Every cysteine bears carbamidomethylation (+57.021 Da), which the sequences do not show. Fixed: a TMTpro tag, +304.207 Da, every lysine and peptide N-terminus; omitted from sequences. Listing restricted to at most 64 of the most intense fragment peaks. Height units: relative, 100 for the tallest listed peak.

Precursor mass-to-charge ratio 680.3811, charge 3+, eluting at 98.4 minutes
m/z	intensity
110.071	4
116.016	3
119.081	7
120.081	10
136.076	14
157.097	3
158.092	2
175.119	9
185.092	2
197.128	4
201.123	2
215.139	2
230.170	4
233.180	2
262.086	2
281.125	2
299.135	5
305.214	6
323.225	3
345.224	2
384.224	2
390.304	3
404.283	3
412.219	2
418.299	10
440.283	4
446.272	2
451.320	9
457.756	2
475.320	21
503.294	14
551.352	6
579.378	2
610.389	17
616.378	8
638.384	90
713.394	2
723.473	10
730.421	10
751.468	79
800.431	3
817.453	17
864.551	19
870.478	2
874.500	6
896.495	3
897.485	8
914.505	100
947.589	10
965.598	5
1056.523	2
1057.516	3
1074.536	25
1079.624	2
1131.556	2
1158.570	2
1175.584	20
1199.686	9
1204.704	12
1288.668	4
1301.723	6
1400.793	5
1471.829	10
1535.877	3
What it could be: {"LGYILTCPSNLGTGLR": "99%"}
Mods: only the fixed ones
Molecular formula: C84[13C]7H152N22[15N]2O26S
Theoretical neutral mass: 2038.1206 Da
Explained intensity: 82%
Bonds covered: 14 of 15
What each peak is: Imm-Y = 136.076; internal PS-CO = 157.097; y1-NH3 = 158.092; y1 = 175.119; internal PS = 185.092; internal LT-H2O = 197.128; internal LT = 215.139; internal TC = 262.086; internal PSN-H2O = 281.125; internal PSN = 299.135; tag ion = 305.214; y3 = 345.224; a1 = 390.304; internal PSNL = 412.219; b1 = 418.299; y4 = 446.272; y9++ = 457.756; b2 = 475.320; y5 = 503.294; a3 = 610.389; y6 = 616.378; b3 = 638.384; y7-NH3 = 713.394; a4 = 723.473; y7 = 730.421; b4 = 751.468; y8-NH3 = 800.431; y8 = 817.453; b5 = 864.551; y9-H2O = 896.495; y9-NH3 = 897.485; y9 = 914.505; b6-H2O = 947.589; b6 = 965.598; y10-H2O = 1056.523; y10-NH3 = 1057.516; y10 = 1074.536; y11 = 1175.584; y12 = 1288.668

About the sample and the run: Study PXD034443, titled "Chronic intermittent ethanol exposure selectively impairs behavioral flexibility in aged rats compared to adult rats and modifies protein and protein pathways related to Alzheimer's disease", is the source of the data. Source organism: Rattus norvegicus. Proteins were proteolysed with trypsin. Acquisition was done on Q Exactive HF.